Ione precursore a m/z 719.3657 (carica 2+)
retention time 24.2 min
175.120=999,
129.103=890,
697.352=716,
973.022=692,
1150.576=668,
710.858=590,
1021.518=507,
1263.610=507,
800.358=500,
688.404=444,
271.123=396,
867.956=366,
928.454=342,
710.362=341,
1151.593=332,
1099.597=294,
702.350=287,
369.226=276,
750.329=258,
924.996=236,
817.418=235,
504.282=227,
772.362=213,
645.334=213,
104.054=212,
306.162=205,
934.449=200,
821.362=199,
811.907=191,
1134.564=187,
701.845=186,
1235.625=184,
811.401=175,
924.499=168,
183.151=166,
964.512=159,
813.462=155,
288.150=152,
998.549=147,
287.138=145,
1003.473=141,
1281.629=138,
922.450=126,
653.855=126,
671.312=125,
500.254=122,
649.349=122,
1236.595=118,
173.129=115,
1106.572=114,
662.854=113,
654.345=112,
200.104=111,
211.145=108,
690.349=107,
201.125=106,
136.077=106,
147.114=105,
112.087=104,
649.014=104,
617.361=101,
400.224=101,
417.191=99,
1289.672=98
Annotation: y1 = 175.120 | y4 = 504.282 | y5 = 617.361 | y6 = 688.404 | y8 = 964.512 | y10 = 1150.576 | b2 = 288.150 | b3 = 417.191 | b6 = 750.329 | b7 = 821.362 | b8 = 934.449 | b10 = 1134.564 | b11 = 1263.610 | y2-NH3 = 287.138 | y3-NH3 = 400.224 | y11-NH3^2 = 645.334 | b2-NH3 = 271.123 | b9-H2O = 1003.473 | a10 = 1106.572 | precursor-H2O^2 = 710.362 | precursor-NH3^2 = 710.858 | internal IS-CO = 173.129 | internal IS = 201.125 | imm M = 104.054 | imm R-NH3 = 112.087
First choice: MREGFEAISLER
ID confidence: 99%
Close rivals: none in contention
Elemental formula: C61H100N18O20S
Calculated monoisotopic mass: 1436.7082 Da
Mass error: +6.0 ppm
Backbone bonds with an ion: 8 of 11
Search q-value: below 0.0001
Source protein: Phosphatidylglycerol lysyltransferase C-terminal domain-containing protein (C3Y92_01170, A0A4V0YQD5)
Position in protein: 1-12
Order taken from the database: M1-R2, F5-E6, S9-L10
Another precursor seems to contribute: NPQTNASIMLPPR/2 at m/z 719.88, with y3 = 369.226 | y7 = 813.462 | y9 = 998.549 | y10 = 1099.597

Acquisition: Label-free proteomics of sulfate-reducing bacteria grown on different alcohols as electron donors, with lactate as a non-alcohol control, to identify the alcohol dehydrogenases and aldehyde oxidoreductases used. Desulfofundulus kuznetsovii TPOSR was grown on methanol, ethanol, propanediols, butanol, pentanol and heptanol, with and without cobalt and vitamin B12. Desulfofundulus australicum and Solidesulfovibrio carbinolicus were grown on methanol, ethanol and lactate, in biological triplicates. The sample: material: cells; genotype: wild type; treatment: electron donor: ethanol; dose: 20 mM; medium: sulfate basal medium with cobalt and vitamin B12; time: mid-exponential phase. Protein digestion was performed with trypsin. The instrument in this experiment was Orbitrap Exploris 480; ions were fragmented by HCD.